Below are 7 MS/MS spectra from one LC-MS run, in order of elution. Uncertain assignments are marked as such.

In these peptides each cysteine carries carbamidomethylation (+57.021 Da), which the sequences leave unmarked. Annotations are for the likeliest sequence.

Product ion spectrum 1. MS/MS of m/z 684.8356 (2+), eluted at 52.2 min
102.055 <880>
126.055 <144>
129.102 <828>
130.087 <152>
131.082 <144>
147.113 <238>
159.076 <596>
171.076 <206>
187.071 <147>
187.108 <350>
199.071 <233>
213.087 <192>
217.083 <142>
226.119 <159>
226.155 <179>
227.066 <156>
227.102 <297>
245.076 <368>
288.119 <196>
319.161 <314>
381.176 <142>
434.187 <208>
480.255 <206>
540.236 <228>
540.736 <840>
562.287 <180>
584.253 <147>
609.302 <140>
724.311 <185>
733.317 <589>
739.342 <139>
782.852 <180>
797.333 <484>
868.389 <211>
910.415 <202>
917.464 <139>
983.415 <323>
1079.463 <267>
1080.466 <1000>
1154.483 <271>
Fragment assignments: no assignments
First choice: none found

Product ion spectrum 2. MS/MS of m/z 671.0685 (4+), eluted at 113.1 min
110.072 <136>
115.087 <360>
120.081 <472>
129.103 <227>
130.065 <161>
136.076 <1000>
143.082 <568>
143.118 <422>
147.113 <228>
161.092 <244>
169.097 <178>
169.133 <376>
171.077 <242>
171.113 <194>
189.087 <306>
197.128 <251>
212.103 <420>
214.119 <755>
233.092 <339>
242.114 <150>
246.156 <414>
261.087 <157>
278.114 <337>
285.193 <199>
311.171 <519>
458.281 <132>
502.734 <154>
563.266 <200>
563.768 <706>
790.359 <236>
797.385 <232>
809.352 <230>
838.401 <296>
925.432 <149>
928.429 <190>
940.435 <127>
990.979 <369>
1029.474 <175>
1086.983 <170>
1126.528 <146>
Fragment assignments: 147.113 is y_1 +K, 563.266 is y_5, 1086.983 is y_18^2+, 790.359 is y_20^3+ +PV, 143.082 is b_2 +AA, 214.119 is b_3 +A, 129.103 is y_1-H2O, 115.087 is a_2, 110.072 is imm. H, 120.081 is imm. F
First choice: AAAVPVEFQEHHLSEVQN[Deamidated]MASEEK, probability 60% or AAAVPVEFQEHHLSEVQ[Deamidated]NMASEEK, probability 10% or AAAVPVEFQ[Deamidated]EHHLSEVQNMASEEK, probability 10%
These differ only in where the modification sits.

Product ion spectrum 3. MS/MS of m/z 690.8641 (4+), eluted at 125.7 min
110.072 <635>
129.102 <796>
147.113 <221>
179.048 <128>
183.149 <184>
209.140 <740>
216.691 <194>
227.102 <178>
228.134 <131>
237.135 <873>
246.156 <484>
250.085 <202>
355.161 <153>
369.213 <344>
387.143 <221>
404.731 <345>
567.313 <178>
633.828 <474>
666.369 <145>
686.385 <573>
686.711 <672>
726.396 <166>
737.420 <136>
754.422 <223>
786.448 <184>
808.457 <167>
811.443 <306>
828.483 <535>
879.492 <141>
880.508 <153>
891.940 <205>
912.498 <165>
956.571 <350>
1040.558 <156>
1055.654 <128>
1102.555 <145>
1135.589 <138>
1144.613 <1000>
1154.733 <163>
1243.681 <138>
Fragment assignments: 754.422 is y_8, 811.443 is y_9 +G, 1040.558 is y_12 +GTA, 891.940 is y_22^2+, 567.313 is b_6, 737.420 is b_8 +VA, 808.457 is b_9 +A, 879.492 is b_10 +A
First choice: PVEAAVVAAAVPSSGSGVGGGGTAGPGTGGLPR, probability 90%

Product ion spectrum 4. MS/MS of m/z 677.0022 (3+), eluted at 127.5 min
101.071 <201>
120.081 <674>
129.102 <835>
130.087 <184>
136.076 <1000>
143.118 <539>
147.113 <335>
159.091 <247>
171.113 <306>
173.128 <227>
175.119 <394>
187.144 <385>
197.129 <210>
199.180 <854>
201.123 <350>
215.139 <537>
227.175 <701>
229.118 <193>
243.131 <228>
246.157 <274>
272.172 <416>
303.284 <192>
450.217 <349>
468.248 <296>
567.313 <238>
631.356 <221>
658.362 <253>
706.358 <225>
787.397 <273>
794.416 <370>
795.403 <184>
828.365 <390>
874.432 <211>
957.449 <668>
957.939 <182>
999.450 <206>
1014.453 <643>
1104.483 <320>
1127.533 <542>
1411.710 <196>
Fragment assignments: 147.113 is y_1 +K, 468.248 is y_4 +SAY, 567.313 is y_5 +V, 787.397 is y_7 +GY, 874.432 is y_8 +S, 1104.483 is y_10 +DD, 171.113 is b_2 +GI, 129.102 is y_1-H2O, 130.087 is y_1-NH3, 794.416 is b_8-H2O, 795.403 is b_8-NH3, 143.118 is a_2, 101.071 is imm. Q, 136.076 is imm. Y
First choice: GIAGR[Deamidated]QDILDDSGYVSAYK, probability 85%

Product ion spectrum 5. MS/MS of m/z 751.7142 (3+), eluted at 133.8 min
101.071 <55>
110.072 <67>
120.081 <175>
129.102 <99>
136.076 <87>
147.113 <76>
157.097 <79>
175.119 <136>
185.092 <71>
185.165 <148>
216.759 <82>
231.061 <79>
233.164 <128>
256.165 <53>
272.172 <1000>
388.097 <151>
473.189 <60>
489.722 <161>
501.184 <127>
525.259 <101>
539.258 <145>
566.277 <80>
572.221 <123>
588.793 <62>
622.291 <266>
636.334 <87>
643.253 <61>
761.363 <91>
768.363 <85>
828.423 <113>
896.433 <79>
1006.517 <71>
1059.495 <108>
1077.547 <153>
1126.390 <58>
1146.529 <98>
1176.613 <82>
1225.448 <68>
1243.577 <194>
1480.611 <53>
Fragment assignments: 147.113 is y_1 +K, 636.334 is y_6, 1006.517 is y_9 +ELQ, 1077.547 is y_10 +A, 1176.613 is y_11 +V, 566.277 is b_4, 489.722 is b_8^2+, 539.258 is b_9^2+ +V, 588.793 is b_10^2+ +V, 129.102 is y_1-H2O, 1059.495 is b_9-H2O, 256.165 is int(GVV), 101.071 is imm. Q, 110.072 is imm. H, 120.081 is imm. F
First choice: R[Deamidated]DRHPEEGVVAELQGFAVDK, probability 30% or RDR[Deamidated]HPEEGVVAELQGFAVDK, probability 5%
These differ only in where the modification sits.

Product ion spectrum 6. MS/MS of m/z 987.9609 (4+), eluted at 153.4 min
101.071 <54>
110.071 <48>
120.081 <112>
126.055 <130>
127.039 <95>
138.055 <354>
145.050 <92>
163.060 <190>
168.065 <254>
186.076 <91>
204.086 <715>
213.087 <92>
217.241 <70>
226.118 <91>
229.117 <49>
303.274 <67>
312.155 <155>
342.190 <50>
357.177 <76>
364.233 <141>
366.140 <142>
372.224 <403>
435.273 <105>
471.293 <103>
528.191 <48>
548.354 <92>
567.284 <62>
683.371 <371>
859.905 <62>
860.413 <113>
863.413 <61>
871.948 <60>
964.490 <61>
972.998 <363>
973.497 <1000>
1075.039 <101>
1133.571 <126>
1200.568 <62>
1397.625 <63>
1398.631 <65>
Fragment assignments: 372.224 is y_3 +PQK, 471.293 is y_4 +V, 683.371 is y_6 +PD, 342.190 is y_6^2+, 1200.568 is y_11, 229.117 is b_2 +VE, 357.177 is b_3 +Q, 101.071 is imm. Q, 110.071 is imm. H, 120.081 is imm. F
First choice: VEQPVPDHSELVEDSSPDSEPVDLFSDDSIPDVPQK at M+1, probability 60%

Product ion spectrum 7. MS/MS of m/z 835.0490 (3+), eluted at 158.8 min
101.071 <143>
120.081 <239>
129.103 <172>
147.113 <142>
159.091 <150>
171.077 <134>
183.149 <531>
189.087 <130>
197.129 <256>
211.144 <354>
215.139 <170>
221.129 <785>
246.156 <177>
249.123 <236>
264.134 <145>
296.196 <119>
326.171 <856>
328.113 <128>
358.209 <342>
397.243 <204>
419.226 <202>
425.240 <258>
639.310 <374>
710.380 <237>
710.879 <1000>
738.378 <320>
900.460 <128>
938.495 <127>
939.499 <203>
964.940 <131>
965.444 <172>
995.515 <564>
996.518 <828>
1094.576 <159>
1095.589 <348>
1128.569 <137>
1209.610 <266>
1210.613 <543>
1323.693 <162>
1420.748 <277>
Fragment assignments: 964.940 is y_17^2+, 101.071 is a_1, 264.134 is a_2, 120.081 is imm. F, 159.091 is imm. W, 965.444 is y_17^2+ 13C
First choice: QYPWGVAEVEN[Ammonia-loss]GEHCDFTILR, probability 30%

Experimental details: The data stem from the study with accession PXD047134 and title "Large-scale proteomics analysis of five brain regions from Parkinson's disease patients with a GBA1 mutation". The sample is from Homo sapiens. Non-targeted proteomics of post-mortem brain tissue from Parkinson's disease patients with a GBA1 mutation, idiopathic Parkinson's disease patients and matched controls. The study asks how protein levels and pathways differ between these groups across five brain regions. Sample details: material: brain tissue; clinical group: control. Enzyme used for proteolysis: trypsin. Fragmentation by HCD; spectra measured on Q Exactive HF.